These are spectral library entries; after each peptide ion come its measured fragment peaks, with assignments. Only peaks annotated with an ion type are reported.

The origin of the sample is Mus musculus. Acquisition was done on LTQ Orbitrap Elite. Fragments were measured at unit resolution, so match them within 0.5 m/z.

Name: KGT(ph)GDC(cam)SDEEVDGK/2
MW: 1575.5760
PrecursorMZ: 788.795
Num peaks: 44
319.14 22 y3
418.19 20 y4
441.24 15 b5-H3PO4
539.20 24 b5
540.35 9 b5 isotope
547.25 18 y5
658.29 21 y6-H2O
659.32 7 y6-H2O isotope
666.92 29 b13-H3PO4++
676.07 100 y6 or y13-H3PO4++
699.00 27 b6
700.16 9 b6 isotope
724.90 32 y13++
773.18 8 y7-H2O
779.81 66 parent-H2O++
803.23 17 b8-H3PO4
804.16 8 b8-H3PO4 isotope
878.25 16 y8
901.19 31 b8
902.17 11 b8 isotope
932.21 9 b9-H3PO4
1030.24 11 b9
1038.32 50 y9
1039.27 21 y9 isotope
1061.33 13 b10-H3PO4
1062.30 9 b10-H3PO4 isotope
1160.31 22 b11-H3PO4
1161.34 9 b11-H3PO4 isotope
1192.36 7 y11-H2O
1210.33 72 y11
1211.36 38 y11 isotope
1258.33 28 b11
1259.35 17 b11 isotope
1275.37 43 b12-H3PO4
1276.41 26 b12-H3PO4 isotope
1293.37 43 y12-H3PO4
1294.34 25 y12-H3PO4 isotope
1332.37 11 b13-H3PO4
1350.43 19 y13-H3PO4
1351.45 13 y13-H3PO4 isotope
1373.37 52 b12
1374.56 31 b12 isotope
1448.33 10 y13
1449.52 7 y13 isotope
Probability: 99%